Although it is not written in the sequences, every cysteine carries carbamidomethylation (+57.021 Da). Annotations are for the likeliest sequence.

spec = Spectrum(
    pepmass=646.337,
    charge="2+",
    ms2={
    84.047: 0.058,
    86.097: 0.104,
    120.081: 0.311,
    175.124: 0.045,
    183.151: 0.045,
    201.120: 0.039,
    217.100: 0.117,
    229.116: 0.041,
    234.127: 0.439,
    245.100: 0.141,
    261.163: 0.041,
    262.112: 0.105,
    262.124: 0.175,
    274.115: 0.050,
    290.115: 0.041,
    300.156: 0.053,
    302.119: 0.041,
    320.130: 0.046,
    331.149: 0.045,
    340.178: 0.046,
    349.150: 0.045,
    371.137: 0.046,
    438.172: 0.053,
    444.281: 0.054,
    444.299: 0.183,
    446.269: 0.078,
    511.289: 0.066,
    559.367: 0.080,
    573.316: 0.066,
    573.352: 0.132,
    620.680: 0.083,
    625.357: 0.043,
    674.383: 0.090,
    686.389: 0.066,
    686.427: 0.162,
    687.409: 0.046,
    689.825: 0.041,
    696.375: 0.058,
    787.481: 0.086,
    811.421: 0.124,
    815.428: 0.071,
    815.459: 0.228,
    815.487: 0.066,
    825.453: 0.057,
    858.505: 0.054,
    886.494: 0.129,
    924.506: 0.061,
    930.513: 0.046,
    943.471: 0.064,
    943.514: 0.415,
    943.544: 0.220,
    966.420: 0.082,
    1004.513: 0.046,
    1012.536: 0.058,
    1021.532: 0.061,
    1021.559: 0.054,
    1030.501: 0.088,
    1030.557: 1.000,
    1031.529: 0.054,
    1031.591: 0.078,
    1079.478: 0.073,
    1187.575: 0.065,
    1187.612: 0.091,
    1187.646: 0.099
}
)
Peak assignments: 444.299 = y4+, 686.427 = y6+, 815.459 = y7+, 886.494 = y8+, 943.514 = y9+, 1030.557 = y10+, 349.150 = b3+, 1012.536 = y10-H2O+, 234.127 = a2+, 300.156 = int(LEG), 86.097 = imm. L/I, 120.081 = imm. F
Best hit: NFSGAELEGLVR
Conf.: near certain, 99%
Modified residues: none
Molecular formula: C56H90N16O19
Monoisotopic mass: 1290.6568 Da
Explained intensity: 46%
Protein: Vesicle-fusing ATPase (NSF, P46459)
Protein positions: 435-446
Protein's organism: Homo sapiens
Observed mass: 1290.659 Da
Order not shown by the fragments: N1-F2, L7-E8, G9-R12

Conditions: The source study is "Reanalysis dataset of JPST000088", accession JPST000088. Derived from Homo sapiens. The digesting enzyme was trypsin. Analysis was carried out on TripleTOF 5600.